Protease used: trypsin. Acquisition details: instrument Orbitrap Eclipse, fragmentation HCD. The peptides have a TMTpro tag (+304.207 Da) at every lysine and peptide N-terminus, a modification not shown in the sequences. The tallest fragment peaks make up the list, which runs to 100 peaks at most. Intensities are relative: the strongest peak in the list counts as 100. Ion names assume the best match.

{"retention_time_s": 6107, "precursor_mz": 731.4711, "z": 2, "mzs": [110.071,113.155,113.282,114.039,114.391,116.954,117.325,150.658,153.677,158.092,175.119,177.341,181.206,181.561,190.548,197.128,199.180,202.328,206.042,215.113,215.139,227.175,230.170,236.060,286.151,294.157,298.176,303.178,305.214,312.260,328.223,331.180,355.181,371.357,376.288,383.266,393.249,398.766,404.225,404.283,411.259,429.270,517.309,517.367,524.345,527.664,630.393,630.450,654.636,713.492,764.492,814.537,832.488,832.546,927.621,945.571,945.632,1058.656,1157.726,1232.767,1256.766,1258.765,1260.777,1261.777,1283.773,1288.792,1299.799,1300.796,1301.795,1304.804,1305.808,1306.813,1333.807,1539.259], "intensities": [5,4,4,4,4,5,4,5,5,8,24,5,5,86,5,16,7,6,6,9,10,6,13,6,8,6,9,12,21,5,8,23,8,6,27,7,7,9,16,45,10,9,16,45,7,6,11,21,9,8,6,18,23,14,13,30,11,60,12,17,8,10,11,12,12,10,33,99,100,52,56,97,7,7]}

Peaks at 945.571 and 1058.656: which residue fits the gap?
The observed gap, 113.085, agrees with the residue mass of leucine or isoleucine (L/I), 113.084.

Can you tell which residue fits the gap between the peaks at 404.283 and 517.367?
The observed gap, 113.084, agrees with the residue mass of leucine or isoleucine (L/I), 113.084.

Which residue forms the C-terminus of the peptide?
Residue: arginine (R).

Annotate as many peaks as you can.
175.119 y1+, 303.178 y3+, 404.225 y4+, 517.309 y5+, 630.393 y6+, 832.488 y8+, 945.571 y9+, 1058.656 y10+, 404.283 b1+, 517.367 b2+, 630.450 b3+, 832.546 b5+, 945.632 b6+, 158.092 y1-NH3+, 215.113 y2-NH3+, 286.151 y3-NH3+, 713.492 b4-H2O+, 814.537 b5-H2O+, 927.621 b6-H2O+, 376.288 a1+, 328.223 internal-LIT, 429.270 internal-LITT, 305.214 whole tag

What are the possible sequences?
VLITTLITAGR 99%

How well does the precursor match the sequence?
+1.7 ppm, based on a calculated m/z of 731.4698.